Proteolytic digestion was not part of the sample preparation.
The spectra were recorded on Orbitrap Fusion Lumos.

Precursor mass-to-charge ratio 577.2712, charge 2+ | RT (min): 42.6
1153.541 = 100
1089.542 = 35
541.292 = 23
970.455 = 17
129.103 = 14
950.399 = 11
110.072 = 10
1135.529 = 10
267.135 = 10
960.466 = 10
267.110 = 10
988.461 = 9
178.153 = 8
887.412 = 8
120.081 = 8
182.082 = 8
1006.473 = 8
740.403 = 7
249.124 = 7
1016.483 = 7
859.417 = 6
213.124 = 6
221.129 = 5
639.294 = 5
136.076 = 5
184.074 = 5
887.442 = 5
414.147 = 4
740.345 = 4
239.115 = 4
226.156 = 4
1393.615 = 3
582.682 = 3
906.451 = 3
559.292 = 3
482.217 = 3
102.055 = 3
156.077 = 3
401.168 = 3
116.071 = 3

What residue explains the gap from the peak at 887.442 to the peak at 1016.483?
The peaks are 129.041 apart, matching glutamate (E) with residue mass 129.043.

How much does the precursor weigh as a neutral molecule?
(m/z − 1.00728) × 2 = 1152.528 Da.

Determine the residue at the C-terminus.
That is phenylalanine (F).

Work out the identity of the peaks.
parent (1153.541), b8-H2O (970.455), imm. H (110.072), y2 (267.135), a8 (960.466), b2 (267.110), b8 (988.461), b7 (887.412), imm. F (120.081), y6 (740.403), y2-H2O (249.124), y8 (1016.483), a7 (859.417), b5 (639.294), y7 (887.442), b3 (414.147), b6 (740.345), a2 (239.115), imm. E (102.055)

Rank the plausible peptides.
HEM(+15.99)PKTFTF
Confidence: very high

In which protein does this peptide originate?
Kinesin-like protein KIF3B (KIF3B, O15066), residues 51 to 59.